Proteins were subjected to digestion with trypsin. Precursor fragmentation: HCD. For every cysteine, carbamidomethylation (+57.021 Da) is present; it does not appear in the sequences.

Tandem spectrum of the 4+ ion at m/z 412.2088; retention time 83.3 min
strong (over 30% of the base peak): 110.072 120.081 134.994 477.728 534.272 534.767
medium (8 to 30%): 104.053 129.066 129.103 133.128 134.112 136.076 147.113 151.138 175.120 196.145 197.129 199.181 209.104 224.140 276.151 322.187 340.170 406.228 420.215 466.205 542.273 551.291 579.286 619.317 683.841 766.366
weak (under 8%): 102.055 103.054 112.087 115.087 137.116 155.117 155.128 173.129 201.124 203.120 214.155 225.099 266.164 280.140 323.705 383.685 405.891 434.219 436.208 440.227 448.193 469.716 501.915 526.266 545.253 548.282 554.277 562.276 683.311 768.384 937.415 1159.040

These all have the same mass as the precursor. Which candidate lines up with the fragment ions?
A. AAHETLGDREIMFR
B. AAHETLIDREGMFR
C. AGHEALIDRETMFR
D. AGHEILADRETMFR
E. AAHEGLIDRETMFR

(E)

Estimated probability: 99%
Peak labels: 102.055 Imm-E, 104.053 Imm-M, 110.072 Imm-H, 112.087 Imm-R-17, 115.087 a2, 120.081 Imm-F, 175.120 y1, 209.104 internal AH, 280.140 b3, 322.187 y2, 420.215 y6^2+, 436.208 y3-17, 448.193 b5-18, 466.205 b5, 477.728 y7^2+, 501.915 y12^3+, 534.272 y8^2+, 551.291 a6, 554.277 y4, 579.286 b6, 619.317 y10^2+, 683.311 y5, 683.841 y11^2+, 937.415 y7-17